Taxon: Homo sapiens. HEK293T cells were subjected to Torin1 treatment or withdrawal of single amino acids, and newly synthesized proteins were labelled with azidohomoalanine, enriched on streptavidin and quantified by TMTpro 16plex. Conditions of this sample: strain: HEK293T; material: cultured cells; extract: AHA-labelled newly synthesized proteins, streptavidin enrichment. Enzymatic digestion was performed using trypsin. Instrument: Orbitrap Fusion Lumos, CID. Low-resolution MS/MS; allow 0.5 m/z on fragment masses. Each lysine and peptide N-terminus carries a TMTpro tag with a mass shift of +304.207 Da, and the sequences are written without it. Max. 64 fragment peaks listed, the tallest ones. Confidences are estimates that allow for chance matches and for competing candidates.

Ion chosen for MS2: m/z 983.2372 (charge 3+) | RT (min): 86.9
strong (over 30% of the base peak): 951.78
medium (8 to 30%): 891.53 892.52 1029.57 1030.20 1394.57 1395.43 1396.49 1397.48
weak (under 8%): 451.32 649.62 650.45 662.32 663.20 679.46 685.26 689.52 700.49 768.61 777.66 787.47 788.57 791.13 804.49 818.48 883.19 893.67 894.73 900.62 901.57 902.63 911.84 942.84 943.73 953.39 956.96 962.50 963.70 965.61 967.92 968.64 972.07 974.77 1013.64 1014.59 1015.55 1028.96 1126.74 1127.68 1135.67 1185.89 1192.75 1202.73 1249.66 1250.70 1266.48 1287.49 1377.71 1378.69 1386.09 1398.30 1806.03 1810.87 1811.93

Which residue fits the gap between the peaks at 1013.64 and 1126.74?
The match is leucine or isoleucine (L/I): gap 113.10, residue mass 113.08.

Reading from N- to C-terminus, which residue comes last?
Lysine, i.e. K.

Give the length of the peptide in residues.
It contains 19 residues.

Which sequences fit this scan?
ATFYLLIGNANAAKPDLDK
Confidence in the match: 99%

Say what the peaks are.
451.32: y1 | 679.46: y3 | 787.47: b4 | 788.57: b4 M+1 | 883.19: y11^2 | 891.53: y5 | 892.52: y5 M+1 | 900.62: b5 | 901.57: b5 M+1 | 1013.64: b6 | 1029.57: b14^2 | 1126.74: b7

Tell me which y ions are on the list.
y1, y3, y5 and y11.

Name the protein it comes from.
Mitochondrial import receptor subunit TOM70 (TOMM70, O94826), residues 336 to 354.